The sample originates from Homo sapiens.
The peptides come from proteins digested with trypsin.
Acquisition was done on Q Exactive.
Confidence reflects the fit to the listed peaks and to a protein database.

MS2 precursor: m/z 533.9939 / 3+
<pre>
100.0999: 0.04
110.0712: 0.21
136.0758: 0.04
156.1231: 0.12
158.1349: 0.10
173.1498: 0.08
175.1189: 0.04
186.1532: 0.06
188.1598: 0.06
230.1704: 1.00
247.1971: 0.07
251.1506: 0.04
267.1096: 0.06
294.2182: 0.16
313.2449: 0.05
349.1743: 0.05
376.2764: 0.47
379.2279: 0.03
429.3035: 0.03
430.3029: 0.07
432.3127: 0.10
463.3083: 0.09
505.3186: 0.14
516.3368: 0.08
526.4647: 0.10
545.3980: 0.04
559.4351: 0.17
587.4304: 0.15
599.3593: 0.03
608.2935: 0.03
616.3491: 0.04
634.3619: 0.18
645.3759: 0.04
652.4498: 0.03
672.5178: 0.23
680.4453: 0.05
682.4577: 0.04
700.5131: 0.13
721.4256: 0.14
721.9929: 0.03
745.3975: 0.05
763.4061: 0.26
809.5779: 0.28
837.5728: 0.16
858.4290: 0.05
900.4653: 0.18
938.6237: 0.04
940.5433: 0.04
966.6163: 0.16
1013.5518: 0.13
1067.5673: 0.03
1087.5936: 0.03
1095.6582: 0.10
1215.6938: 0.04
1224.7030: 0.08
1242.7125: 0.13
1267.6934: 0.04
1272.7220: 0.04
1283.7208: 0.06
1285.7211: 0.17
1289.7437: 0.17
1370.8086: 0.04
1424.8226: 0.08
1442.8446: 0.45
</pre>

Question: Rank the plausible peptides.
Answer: [+229.1629]-K[+229.1629]LHEEEK[+229.1629] [99%]

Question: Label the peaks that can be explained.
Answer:
376.28	y1 +K[+229.1629]
505.32	y2 +E
634.36	y3 +E
763.41	y4 +E
900.47	y5 +H
1013.55	y6 +L
587.43	b1 +[+229.1629]-K[+229.1629]
294.22	b1++
700.51	b2 +L
837.57	b3 +H
966.62	b4 +E
1095.66	b5 +E
1224.70	b6 +E
616.35	y3-H2O
745.40	y4-H2O
559.44	a1
672.52	a2
809.58	a3
938.62	a4
251.15	internal-LH
267.11	internal-HE
110.07	imm(H)
230.17	cleaved tag

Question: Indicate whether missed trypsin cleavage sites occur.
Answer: It contains 1, located after K1.

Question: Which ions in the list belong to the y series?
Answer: y1, y2, y3, y4, y5 and y6.